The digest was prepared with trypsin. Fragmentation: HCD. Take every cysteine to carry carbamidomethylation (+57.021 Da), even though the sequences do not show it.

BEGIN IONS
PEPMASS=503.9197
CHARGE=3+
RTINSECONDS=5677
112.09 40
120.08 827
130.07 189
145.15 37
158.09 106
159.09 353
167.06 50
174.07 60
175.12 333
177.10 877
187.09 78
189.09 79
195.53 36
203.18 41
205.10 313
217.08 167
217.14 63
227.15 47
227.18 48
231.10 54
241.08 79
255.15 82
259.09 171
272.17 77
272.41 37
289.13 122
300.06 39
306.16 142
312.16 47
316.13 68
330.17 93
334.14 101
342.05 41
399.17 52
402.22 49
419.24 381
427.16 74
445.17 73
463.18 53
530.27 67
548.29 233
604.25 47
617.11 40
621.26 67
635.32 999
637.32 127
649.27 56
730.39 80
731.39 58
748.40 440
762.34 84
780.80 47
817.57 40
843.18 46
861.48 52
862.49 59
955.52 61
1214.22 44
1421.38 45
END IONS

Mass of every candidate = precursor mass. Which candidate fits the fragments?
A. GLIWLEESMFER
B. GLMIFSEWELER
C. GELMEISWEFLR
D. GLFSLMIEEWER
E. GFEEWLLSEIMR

E

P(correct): 99%
Explained peaks:
mz,ion
112.09,immonium R-NH3
120.08,immonium F
158.09,y1-NH3
159.09,immonium W
175.12,y1
177.10,a2
187.09,b2-H2O
189.09,int SE-CO
205.10,b2
217.08,int SE
227.18,int LL
231.10,int EE-CO
241.08,int EE-H2O
259.09,int EE
289.13,y2-NH3
306.16,y2
312.16,int LSE-H2O
316.13,b3-H2O
330.17,int LSE
334.14,b3
402.22,y3-NH3
419.24,y3
445.17,b4-H2O
463.18,b4
530.27,y4-H2O
548.29,y4
621.26,a5
635.32,y5
649.27,b5
730.39,y6-H2O
731.39,y6-NH3
748.40,y6
762.34,b6
861.48,y7